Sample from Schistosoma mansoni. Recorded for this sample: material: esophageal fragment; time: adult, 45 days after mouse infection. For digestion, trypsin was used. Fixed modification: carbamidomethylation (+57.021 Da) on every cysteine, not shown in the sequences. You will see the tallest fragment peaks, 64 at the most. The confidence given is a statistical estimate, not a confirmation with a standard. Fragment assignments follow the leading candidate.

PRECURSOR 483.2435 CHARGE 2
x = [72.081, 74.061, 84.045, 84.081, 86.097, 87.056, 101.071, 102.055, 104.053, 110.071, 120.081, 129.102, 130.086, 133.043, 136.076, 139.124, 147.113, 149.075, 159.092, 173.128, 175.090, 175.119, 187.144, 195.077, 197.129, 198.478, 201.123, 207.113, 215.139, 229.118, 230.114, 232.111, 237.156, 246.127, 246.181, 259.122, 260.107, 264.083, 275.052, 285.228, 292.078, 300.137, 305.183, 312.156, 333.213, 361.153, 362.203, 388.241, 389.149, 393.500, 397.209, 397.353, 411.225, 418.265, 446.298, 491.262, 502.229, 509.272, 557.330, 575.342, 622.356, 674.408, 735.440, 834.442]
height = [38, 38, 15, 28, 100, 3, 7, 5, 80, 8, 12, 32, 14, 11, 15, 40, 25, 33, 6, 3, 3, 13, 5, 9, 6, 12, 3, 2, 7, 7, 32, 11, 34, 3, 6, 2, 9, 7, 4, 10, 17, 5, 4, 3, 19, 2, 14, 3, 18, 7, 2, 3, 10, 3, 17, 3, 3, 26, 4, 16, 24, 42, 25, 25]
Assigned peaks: [(147.113, "y1"), (246.181, "y2"), (333.213, "y3"), (446.298, "y4"), (575.342, "y5"), (674.408, "y6"), (834.442, "y7"), (292.078, "b2"), (129.102, "y1-H2O"), (130.086, "y1-NH3"), (215.139, "y4-NH3²⁺"), (557.330, "y5-H2O"), (264.083, "a2"), (173.128, "internal IS-CO"), (201.123, "internal IS"), (229.118, "internal VE"), (232.111, "internal CV-CO"), (260.107, "internal CV"), (389.149, "internal CVE"), (72.081, "immonium V"), (84.045, "immonium E-H2O"), (84.081, "immonium K-NH3"), (86.097, "immonium L/I"), (102.055, "immonium E"), (104.053, "immonium M"), (133.043, "immonium C(cam)")]
Match: MCVEISVK
Probability: 99%
Competing matches: -
Elemental formula: C40H72N10O13S2
Precursor error: +0.3 ppm
Share of listed intensity explained: 56%
Cleavages seen: 7 of 7
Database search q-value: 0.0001
Organism: Schistosoma mansoni
Neutral mass: 964.472 Da